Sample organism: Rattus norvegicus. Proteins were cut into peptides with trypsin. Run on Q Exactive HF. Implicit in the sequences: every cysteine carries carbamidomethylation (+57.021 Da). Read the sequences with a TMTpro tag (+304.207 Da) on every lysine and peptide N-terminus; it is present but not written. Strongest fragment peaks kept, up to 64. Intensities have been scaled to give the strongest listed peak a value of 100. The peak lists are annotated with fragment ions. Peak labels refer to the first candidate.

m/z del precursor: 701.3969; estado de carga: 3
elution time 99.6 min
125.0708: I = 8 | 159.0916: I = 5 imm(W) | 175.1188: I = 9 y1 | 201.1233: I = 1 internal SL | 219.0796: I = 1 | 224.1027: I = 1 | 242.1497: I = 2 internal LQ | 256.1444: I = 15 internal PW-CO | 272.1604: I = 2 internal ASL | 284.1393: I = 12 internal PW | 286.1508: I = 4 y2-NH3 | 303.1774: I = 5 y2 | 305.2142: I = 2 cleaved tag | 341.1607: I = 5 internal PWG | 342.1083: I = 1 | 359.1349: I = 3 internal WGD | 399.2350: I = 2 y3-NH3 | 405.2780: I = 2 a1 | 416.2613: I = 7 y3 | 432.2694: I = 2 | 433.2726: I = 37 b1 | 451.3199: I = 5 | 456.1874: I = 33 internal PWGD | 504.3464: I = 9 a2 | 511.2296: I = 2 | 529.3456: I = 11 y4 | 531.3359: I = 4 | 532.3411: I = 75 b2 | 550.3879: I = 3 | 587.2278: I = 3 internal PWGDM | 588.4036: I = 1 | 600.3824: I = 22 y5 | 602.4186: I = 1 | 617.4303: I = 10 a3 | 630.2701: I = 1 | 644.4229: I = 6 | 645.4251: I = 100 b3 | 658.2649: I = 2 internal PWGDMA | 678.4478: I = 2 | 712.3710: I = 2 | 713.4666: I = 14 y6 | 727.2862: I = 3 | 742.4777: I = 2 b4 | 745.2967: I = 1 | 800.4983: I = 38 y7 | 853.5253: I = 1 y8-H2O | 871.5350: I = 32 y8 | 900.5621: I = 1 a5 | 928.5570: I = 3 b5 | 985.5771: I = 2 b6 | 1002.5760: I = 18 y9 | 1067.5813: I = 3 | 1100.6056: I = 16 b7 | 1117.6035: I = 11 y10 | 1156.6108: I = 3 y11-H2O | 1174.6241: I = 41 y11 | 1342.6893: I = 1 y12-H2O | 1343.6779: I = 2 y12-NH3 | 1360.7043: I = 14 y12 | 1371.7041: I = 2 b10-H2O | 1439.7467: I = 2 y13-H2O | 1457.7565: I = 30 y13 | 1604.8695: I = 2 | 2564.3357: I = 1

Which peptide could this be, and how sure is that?
QVIPWGDMASLALLQR
Confidence: confident

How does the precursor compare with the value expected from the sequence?
The calculated value is m/z 701.3966, and the resulting error is +0.5 ppm.